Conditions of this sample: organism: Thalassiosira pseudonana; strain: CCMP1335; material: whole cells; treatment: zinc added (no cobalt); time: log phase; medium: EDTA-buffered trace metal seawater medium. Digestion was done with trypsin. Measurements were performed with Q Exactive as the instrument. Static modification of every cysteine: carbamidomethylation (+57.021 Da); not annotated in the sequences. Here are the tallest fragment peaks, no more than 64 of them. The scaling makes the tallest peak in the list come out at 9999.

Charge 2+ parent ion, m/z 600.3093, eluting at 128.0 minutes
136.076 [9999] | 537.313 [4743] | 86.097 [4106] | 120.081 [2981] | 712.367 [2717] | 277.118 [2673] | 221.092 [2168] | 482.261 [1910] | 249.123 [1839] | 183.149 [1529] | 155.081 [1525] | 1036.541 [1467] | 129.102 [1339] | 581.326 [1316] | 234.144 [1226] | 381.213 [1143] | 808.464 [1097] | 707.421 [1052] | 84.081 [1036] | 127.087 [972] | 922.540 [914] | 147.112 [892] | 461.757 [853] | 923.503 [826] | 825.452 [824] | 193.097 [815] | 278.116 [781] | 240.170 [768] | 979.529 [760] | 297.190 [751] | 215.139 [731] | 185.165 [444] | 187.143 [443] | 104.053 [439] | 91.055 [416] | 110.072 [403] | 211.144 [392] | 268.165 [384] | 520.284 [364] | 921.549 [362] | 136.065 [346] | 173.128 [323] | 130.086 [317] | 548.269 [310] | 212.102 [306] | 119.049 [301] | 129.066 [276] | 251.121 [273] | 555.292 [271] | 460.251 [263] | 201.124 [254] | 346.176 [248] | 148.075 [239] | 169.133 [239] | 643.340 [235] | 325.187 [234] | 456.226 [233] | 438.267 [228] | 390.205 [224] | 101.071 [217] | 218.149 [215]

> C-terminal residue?
K, lysine.

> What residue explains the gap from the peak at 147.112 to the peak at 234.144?
Observed 87.032, residue mass 87.032, matched to serine (S).

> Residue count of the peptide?
It has 11 residues.

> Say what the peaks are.
y1 at 147.112 | y2 at 234.144 | y3 at 381.213 | y4 at 482.261 | y5 at 581.326 | y6 at 712.367 | y7 at 825.452 | y8(2+) at 461.757 | y9 at 979.529 | y10 at 1036.541 | b2 at 221.092 | b3 at 278.116 | y1-H2O at 129.102 | y1-NH3 at 130.086 | a2 at 193.097 | internal-GP-CO at 127.087 | internal-GP at 155.081 | internal-VT-CO at 173.128 | internal-PI-CO at 183.149 | internal-VT at 201.124 | internal-PI at 211.144 | internal-GGP at 212.102 | internal-TF at 249.123 | internal-GPI at 268.165 | internal-GGPI at 325.187 | immonium K-NH3 at 84.081 | immonium L/I at 86.097 | immonium M at 104.053 | immonium F at 120.081 | immonium Y at 136.076

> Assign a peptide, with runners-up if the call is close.
YGGPIMVTFSK
Estimated probability: 0.99

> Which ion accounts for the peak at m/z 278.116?
Peak m/z 278.116 -> b3: the first 3 residues (YGG), charge 1+.